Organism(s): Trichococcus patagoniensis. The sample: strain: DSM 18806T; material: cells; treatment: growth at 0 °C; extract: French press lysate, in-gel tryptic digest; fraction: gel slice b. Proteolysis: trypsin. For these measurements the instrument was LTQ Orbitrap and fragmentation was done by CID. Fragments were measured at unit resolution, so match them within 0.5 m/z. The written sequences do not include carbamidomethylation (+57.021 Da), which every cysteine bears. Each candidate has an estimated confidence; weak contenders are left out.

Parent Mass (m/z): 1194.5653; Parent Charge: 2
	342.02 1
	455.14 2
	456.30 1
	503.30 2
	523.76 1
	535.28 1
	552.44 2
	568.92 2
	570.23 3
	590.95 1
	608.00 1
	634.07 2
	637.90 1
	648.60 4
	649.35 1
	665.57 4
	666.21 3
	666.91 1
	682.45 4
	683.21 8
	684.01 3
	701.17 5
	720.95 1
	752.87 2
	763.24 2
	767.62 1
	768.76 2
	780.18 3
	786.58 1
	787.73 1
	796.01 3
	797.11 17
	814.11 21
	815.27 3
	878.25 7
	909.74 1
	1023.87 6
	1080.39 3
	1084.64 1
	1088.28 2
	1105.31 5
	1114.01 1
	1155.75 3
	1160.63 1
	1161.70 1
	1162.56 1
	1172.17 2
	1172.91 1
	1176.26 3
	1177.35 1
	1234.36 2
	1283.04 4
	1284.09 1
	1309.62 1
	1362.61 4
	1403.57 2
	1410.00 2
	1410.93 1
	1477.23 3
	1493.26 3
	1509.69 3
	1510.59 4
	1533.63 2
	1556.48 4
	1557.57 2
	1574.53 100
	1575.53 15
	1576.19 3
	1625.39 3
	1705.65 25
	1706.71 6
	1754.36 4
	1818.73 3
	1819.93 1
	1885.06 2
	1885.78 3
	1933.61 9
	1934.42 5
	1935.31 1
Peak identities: 763.24: y7, 878.25: y8 +D, 1105.31: y10 +NI, 1362.61: y12 +QE, 1574.53: y14 +PD, 1705.65: y15 +M, 1818.73: y16 +L, 1933.61: y17 +D, 1023.87: y18++ +I, 1080.39: y19++ +I, 570.23: b5, 683.21: b6 +L, 814.11: b7 +M, 1510.59: b13, 1625.39: b14 +D, 1885.78: b16 +EM, 1556.48: y14-H2O, 666.21: b6-NH3, 797.11: b7-NH3, 684.01: b6 isotope, 815.27: b7 isotope, 1575.53: y14 isotope, 1706.71: y15 isotope, 1934.42: y17 isotope
Interpretation: NNIIDLMPDQENIDEMGGTLR
Match confidence: secure
Mass error: +2.7 ppm
Share of listed intensity explained: 71%
From protein: CTP synthase (pyrG, A0A2T5IF39)
Species: Trichococcus patagoniensis